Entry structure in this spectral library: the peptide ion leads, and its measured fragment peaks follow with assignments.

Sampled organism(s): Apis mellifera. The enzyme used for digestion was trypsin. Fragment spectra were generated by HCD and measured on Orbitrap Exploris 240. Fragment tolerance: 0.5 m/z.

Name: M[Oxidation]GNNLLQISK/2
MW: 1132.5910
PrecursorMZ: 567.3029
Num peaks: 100
110.12 8
120.18 9 a1
129.16 24 y1-H2O
130.18 18
136.16 19
141.22 10
147.18 25 y1
157.18 100
158.19 8
159.08 20
166.10 4
167.15 5
170.18 5
171.19 5
173.17 5
175.12 11
177.09 5 a2
183.19 7
185.22 31
186.19 5
187.12 9 b2-H2O
195.17 4
197.17 5
199.19 8
200.24 4
201.22 16
203.16 6
204.12 4
205.09 11 b2
209.18 4
213.18 10
214.24 8
215.14 10
216.17 8
217.07 6
219.20 4
225.23 5
226.22 8
227.28 7
228.21 6
229.24 15
231.14 5
234.21 28 y2
235.18 9
241.18 5
242.22 13
243.19 8
244.14 7
249.22 4
259.14 9
260.10 4
262.24 11
270.18 4
272.24 5
280.25 5
284.16 7
286.19 5
289.21 4
296.27 5
298.27 5
301.13 5 b3-H2O
314.23 6
319.24 8 b3
324.24 7
326.18 9
329.26 6 y3-H2O
331.26 4
340.23 5
341.20 7
342.18 5
347.29 15 y3
349.20 30
350.11 6
354.20 6
355.14 7
358.16 5
369.19 4
372.24 4
409.25 5
457.28 7
458.27 11 y4-NH3
462.26 17
465.28 4
469.27 9
475.37 13 y4
487.22 11
488.28 5
549.29 5
577.34 21
578.39 7
588.33 13 y5
589.37 6 y5 iso1
690.46 11
691.43 5
701.51 6 y6
815.55 6 y7
819.50 10
930.57 6
948.54 25
949.53 11
Conf.: 0.99

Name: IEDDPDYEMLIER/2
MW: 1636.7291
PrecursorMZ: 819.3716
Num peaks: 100
130.07 7
136.14 15 immonium Y
147.17 11
157.17 6 y1-H2O
159.17 8
169.17 6
175.12 25 y1
183.19 27
185.19 29
187.16 10
197.16 8
199.16 14
201.25 7
211.19 19
213.23 34
214.28 8
215.20 69 a2
216.11 7
217.10 6
219.26 6
226.16 9 b2-NH3
227.19 15
228.15 8
229.22 7
230.15 14
235.17 6
241.17 6
243.17 62 b2
244.18 9
245.17 9
247.21 7
249.27 6
251.19 8
261.17 6
269.14 7
276.30 6
280.18 7
284.18 6
287.14 8 y2-NH3
293.21 10
294.21 8
300.16 6
304.18 8 y2
312.22 9
314.14 9
326.22 48
327.21 10
328.16 7
332.15 6
342.14 14
343.23 7
344.23 9
348.17 6
356.19 7
358.22 14 b3
360.20 14
374.18 8
376.21 6
378.16 8
395.27 16
400.28 6 y3-NH3
412.28 7
413.27 9
415.24 6
417.25 12 y3
424.22 9
440.30 17
441.21 16
447.09 6
455.30 7 b4-H2O
458.34 10
473.21 13 b4
505.23 13
530.35 12 y4
541.30 6
560.31 14
587.28 6
588.31 15
605.35 43
636.30 7
661.41 22 y5
662.31 8 y5 iso1
704.41 6
749.35 7
772.39 6 y6-H2O
790.49 25 y6
791.58 7 y6 iso1
892.46 6
953.56 37 y7
954.40 7 y7 iso1
954.84 11
1068.60 21 y8
1069.66 10 y8 iso1
1165.30 6
1165.66 100 y9
1166.67 44 y9 iso1
1280.70 9 y10
1281.65 7 y10 iso1
1395.75 22 y11
1396.72 10 y11 iso1
Conf.: 0.99

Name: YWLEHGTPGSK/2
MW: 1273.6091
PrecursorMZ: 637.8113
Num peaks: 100
120.20 6
129.17 26 y1-H2O
130.12 27 y1-NH3
131.15 9
132.18 12
136.17 83
137.14 16
147.22 21 y1
155.18 8
159.16 29 immonium W
160.21 8
171.23 12
175.16 6
183.19 13
187.18 14
188.22 6
191.16 100
192.18 25
195.15 8
199.19 8
200.21 6
201.17 6
211.21 11
212.20 6
215.20 8
216.21 12 y2-H2O
217.18 13 y2-NH3
219.15 6
221.14 6
234.26 24 y2
235.24 7
242.19 13
243.20 8
244.16 9
249.17 8
260.17 6
267.17 9
268.16 5
272.19 13
273.22 9
278.19 7
282.27 10
291.22 12 y3
296.13 15
300.23 9
304.17 9
322.22 71 a2
323.24 38
324.18 10
325.21 7
342.24 10 y7 2+
342.78 9
343.32 7
350.20 58 b2
351.21 37
352.21 11
353.25 9
370.31 10 y4-H2O
371.26 6
376.27 8
380.21 9
381.16 7
388.27 74 y4
389.32 49
390.30 12
407.23 6
425.25 11
463.33 9 b3
463.84 6
464.47 9
489.26 10 y5
490.31 6
511.27 8
520.27 7
528.32 8 y6-H2O
529.27 6
538.34 16
539.35 13
546.29 20 y6
547.37 20
548.30 7
556.84 9
620.46 7
621.36 8
665.36 7 y7-H2O
666.32 6
683.49 29 y7
684.39 24
685.39 9
764.38 7
795.41 6 y8-NH3
812.49 13 y8
813.45 24
814.51 6
888.54 6
908.57 7 y9-NH3
925.56 17 y9
926.57 38
927.57 13
1112.65 6
Conf.: 0.99

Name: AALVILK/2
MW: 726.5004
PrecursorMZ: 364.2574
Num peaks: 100
84.27 9
86.22 100 immonium L/I
87.19 7
97.22 3
101.19 3
109.22 5
110.20 7
111.17 6
113.19 4
115.22 27 a2
116.26 3
120.15 13
121.23 3
123.22 5
125.19 3
129.19 21 y1-H2O
130.23 18
135.23 3
136.19 10
137.16 4
139.18 3
143.23 13 b2
147.19 33 y1
151.19 4
153.16 4
155.19 4
157.23 9
159.19 3
165.20 4
167.20 4
169.15 3
171.20 3
173.19 4
175.20 8
177.21 4
179.24 3
181.18 4
183.21 3
185.30 30
186.21 5
187.19 3
189.18 3
193.19 4
195.19 4
197.22 5
199.31 24
200.29 4
201.20 6
203.17 4
205.15 4
207.15 4
211.24 4
213.27 28
214.26 5
215.20 13
217.12 4
219.18 3
221.20 4
223.22 3
225.14 5
227.24 9
229.17 3
231.16 3
233.15 3
235.20 5
237.18 3
239.20 4
241.14 3
242.26 6
243.22 19 y2-NH3
244.21 3
245.25 4
247.14 4
249.15 4
251.18 4
252.16 3
253.15 4
256.22 3 b3
259.19 3
260.24 32 y2
261.24 6
263.23 3
269.17 4
277.16 3
281.24 3
284.25 9
285.24 3
287.16 3
301.22 4
305.19 5
307.21 3
319.15 5
326.28 6
329.21 4
346.24 4
347.22 8
356.29 4
373.34 11 y3
374.31 3 y3 iso1
472.42 6
Conf.: 0.99